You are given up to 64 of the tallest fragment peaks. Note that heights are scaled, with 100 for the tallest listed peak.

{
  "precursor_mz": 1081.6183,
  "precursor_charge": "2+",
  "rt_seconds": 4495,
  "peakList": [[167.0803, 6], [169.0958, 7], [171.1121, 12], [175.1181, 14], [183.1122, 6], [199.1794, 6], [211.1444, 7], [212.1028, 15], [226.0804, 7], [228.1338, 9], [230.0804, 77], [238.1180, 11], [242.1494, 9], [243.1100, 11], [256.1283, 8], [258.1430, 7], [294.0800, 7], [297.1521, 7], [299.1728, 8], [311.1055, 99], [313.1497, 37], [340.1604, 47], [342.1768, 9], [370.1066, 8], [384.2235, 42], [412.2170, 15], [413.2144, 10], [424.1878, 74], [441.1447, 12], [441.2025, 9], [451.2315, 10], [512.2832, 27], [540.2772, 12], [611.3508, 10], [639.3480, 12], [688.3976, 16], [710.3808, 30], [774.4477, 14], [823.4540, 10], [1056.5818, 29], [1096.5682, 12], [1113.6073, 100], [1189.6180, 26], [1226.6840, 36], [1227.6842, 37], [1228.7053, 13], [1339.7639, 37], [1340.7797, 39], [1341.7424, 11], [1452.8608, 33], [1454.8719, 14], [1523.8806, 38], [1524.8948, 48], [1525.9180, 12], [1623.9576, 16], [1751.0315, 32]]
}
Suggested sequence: PTGGVGAVALLIGPNAPLIFER (high)
Calculated mass: 2161.2259 Da
Precursor error: -1.8 ppm
Explained intensity: 60%
Backbone bonds with an ion: 13 of 21
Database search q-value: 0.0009
Protein: Hydroxymethylglutaryl-CoA synthase, cytoplasmic (HMGCS1, Q01581)
Species: Homo sapiens
Measured neutral mass: 2161.222 Da
Assigned peaks:
y10	1113.6073
y14 13C	1524.8948
int. GPNA	340.1604
a5	384.2235
y14	1523.8806
y12	1339.7639
b4	313.1497
y11 13C	1227.6842
y11	1226.6840
y13	1452.8608
y17	1751.0315
b9	710.3808
y9	1056.5818
a7	512.2832
int. PN	212.1028
b5	412.2170
y1	175.1181
y6	774.4477
b8	639.3480
a2	171.1121
b7	540.2772
y10-NH3	1096.5682
b3-H2O	238.1180
a8	611.3508
y3	451.2315
b10	823.4540
int. AVA	242.1494
a3	228.1338
b3	256.1283
int. GAVA	299.1728
int. PL	211.1444
int. AP	169.0958

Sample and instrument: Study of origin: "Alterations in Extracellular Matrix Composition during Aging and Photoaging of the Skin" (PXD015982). Species of origin: Homo sapiens. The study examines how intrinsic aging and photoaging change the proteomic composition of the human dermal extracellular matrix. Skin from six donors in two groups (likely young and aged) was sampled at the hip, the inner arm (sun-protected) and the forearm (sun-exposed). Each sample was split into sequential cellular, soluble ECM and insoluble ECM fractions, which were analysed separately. Cryo-milled skin was extracted step-wise into a cellular fraction (NaCl/CHAPS), a soluble ECM fraction (chaotrope) and an insoluble ECM fraction (CNBr digest). Each fraction was digested by FASP with trypsin and analysed by nanoLC C18 120-min gradient on an LTQ Orbitrap Velos with top-20 CID. Conditions of this sample: material: skin, inner arm (sun-protected); extract: cellular fraction (NaCl/CHAPS). Enzymatic digestion was performed using trypsin. Instrument for these spectra: LTQ Orbitrap Velos.